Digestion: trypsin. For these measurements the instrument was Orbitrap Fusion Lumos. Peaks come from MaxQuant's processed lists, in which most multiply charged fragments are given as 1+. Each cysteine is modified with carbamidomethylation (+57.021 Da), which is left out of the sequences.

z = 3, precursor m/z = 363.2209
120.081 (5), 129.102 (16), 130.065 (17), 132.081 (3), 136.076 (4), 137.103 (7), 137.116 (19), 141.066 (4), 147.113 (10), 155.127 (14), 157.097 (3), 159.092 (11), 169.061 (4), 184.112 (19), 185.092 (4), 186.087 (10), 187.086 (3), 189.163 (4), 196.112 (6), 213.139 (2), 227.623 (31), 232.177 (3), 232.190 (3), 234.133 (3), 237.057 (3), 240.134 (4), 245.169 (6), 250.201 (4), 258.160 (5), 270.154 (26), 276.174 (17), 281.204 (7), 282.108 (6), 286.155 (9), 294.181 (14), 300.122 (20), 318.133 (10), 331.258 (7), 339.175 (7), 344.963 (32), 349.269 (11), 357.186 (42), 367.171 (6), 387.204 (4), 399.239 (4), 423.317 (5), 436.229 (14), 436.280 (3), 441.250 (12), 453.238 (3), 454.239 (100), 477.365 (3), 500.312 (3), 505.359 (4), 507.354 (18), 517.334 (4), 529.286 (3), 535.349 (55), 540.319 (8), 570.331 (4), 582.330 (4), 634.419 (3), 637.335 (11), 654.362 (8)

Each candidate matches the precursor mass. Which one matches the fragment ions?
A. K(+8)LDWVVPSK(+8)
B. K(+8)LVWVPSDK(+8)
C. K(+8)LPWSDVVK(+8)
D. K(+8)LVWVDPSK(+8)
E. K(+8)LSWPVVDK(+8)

B, sequence K(+8)LVWVPSDK(+8). Totals of matched b and y ions: 2 for A, 9 for B, 2 for C, 7 for D and 3 for E.

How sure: 99%
Fragment assignments:
ion	m/z
y(4)	454.239
b(4)	535.349
y(3)	357.186
y(4)++	227.623
y(2)	270.154
y(1)-H2O	137.116
a(4)	507.354
y(1)	155.127
y(4)-H2O	436.229
b(3)	349.269
imm W	159.092
internal VW	286.155
y(3)-H2O	339.175
b(3)-H2O	331.258
internal VW-CO	258.160
internal PS	185.092
b(2)	250.201
b(4)-H2O	517.334
internal LVW	399.239
b(2)-H2O	232.190
internal PS-CO	157.097
b(5)	634.419